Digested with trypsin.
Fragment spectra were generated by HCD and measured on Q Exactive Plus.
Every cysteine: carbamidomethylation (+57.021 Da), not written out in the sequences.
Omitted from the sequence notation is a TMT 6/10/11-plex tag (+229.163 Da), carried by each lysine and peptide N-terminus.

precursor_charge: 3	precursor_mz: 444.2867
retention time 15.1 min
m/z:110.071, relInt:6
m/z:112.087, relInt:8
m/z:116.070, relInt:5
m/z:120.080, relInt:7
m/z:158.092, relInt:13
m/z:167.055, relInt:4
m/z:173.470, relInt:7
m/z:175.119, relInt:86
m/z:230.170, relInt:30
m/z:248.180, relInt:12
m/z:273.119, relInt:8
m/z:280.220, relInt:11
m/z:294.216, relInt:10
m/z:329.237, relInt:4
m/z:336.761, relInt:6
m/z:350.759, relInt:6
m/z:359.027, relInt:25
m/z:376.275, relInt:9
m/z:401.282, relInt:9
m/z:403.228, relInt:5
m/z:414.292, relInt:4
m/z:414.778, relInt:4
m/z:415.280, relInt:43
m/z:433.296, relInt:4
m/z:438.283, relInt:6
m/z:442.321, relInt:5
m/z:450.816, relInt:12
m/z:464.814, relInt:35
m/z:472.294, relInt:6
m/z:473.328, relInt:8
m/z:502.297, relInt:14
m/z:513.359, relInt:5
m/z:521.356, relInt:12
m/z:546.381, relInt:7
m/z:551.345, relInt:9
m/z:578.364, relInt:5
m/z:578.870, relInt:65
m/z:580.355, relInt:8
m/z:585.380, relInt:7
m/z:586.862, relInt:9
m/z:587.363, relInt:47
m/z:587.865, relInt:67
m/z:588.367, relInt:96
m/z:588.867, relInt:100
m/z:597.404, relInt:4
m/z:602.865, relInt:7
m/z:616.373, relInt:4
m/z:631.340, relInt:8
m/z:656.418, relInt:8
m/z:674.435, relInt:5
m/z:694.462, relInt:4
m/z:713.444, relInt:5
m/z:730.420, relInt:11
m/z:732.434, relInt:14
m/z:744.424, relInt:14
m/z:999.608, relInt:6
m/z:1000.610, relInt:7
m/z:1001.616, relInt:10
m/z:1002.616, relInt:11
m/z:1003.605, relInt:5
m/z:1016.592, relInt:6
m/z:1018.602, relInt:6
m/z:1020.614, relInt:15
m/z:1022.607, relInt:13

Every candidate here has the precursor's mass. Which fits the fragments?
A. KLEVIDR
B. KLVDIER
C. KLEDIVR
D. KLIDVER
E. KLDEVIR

Best fit: A

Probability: 0.99
Identified fragments:
- imm. R-NH3, 112.087
- y1-NH3, 158.092
- y1, 175.119
- intact tag, 230.170
- y2-NH3, 273.119
- b1++, 294.216
- b2++, 350.759
- y3, 403.228
- b3++, 415.280
- precursor-H2O+++, 438.283
- b4++, 464.814
- y4, 502.297
- b5++, 521.356
- b6++, 578.870
- y5, 631.340
- y6, 744.424